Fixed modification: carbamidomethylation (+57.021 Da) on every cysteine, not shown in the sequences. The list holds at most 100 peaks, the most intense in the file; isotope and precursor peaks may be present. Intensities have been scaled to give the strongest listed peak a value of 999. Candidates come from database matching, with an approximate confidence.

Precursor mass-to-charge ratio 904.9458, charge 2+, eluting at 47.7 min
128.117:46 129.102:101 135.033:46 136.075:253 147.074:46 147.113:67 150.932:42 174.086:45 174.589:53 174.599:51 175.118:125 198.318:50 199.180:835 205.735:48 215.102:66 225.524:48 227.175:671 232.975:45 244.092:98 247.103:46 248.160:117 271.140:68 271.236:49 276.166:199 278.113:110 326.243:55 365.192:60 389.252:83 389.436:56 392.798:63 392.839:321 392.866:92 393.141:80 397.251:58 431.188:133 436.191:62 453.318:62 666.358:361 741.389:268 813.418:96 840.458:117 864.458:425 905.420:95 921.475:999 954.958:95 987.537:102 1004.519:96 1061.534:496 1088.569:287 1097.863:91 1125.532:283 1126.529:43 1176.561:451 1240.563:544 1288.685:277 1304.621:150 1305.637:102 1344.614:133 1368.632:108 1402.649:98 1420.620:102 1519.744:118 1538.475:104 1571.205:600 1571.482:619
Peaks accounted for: 129.102 -> y1-18; 136.075 -> imm(Y); 147.113 -> y1; 248.160 -> y2; 278.113 -> b2; 393.141 -> b3; 741.389 -> y6; 840.458 -> y7; 1088.569 -> y9; 1288.685 -> y11
Candidate peptides:
1. YNDQSITFVHQLDTK, 0.90
Theoretical neutral mass: 1807.8741 Da; Bond coverage: 8 of 14; Species: Schistosoma mansoni; Neutral mass: 1807.877 Da; Residues the ladder does not order: Y1-N2, S5-I6, T7-F8, H10-D13
Probable second peptide in the scan: IIVDQNGM[Oxidation]GPTGGYITR/2 at m/z 904.45, with 175.118 -> y1; 227.175 -> b2; 276.166 -> y2; 326.243 -> b3; 389.252 -> y3; 666.358 -> y6; 864.458 -> y8; 921.475 -> y9; 1125.532 -> y11

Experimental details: Biological source: Schistosoma mansoni. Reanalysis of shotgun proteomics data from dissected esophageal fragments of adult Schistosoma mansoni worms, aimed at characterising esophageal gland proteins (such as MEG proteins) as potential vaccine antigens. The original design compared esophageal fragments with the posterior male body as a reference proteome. Peptides were generated by digestion with trypsin. Mass spectrometer: Q Exactive HF.